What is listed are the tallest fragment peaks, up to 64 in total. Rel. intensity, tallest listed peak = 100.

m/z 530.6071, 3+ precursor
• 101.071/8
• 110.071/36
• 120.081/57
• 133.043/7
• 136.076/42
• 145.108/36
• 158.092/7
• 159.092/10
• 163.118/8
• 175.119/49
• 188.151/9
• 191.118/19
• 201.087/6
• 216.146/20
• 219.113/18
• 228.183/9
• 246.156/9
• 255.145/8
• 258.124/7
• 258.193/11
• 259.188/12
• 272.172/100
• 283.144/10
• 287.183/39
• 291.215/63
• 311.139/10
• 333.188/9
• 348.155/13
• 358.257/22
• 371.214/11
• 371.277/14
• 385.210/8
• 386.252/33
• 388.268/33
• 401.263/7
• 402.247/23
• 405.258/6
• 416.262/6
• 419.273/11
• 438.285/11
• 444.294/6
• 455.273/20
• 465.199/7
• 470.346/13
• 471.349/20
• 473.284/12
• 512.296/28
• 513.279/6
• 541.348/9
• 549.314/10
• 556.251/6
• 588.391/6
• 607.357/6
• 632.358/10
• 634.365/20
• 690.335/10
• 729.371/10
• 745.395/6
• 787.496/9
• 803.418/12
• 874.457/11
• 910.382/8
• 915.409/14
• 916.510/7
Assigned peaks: y1 +K[iTRAQ4plex] 291.215, y2 +Q 419.273, y4 +SQ 634.365, b2 +FA 219.113, b3 +E 348.155, y2-H2O 401.263, y2-NH3 402.247, y5-NH3 745.395, a2 191.118, imm Q 101.071, imm F 120.081, imm Y 136.076, whole tag 145.108
Best match: FAEVYFAQSQQK[iTRAQ4plex] (0.85)
PTMs: an iTRAQ 4-plex tag on K12 | Chemical formula: C71[13C]3H108N17[15N]O21 | Matched intensity: 30% | Backbone bonds with an ion: 5 of 11 | From protein: Malectin (Mlec, Q6ZQI3) | Residues: 126-137 | Species: Mus musculus | Measured neutral mass: 1588.799 Da

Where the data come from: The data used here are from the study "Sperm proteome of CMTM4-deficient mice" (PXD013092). The sample is from Mus musculus. The sample: material: sperm; itraq mix: Cmtm4 knockout and wild type. The peptides come from proteins digested with trypsin. Instrument used: Q Exactive.